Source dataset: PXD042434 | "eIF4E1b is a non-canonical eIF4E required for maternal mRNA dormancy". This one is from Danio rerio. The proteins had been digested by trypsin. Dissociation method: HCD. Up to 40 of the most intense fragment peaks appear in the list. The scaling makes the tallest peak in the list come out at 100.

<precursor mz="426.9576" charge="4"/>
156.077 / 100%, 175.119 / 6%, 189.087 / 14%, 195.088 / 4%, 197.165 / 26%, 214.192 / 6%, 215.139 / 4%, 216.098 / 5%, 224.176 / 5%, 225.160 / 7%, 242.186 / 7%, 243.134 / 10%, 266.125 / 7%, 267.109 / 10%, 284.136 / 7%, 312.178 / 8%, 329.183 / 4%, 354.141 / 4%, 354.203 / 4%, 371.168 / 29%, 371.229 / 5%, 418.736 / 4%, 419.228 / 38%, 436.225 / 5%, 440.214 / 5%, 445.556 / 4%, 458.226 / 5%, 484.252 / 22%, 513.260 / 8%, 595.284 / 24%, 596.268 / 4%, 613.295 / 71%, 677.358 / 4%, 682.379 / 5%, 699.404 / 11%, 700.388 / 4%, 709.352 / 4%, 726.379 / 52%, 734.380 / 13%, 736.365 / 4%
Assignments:
y1+ 175.119
a2+ 189.087
y9++ 436.225
y14+++ 445.556
y11++ 513.260
y7+ 677.358
y8+ 734.380
Sequences that fit:
- DTPGHATPGHGGATSSVR (fairly high, 90%)
Modifications: none
Elemental formula: C69H109N25O26
Monoisotopic mass: 1703.7976 Da
Mass error: +2.2 ppm
Share of listed intensity explained: 10%
Bond coverage: 6 of 17
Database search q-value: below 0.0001
Organism: Danio rerio
Neutral mass: 1703.801 Da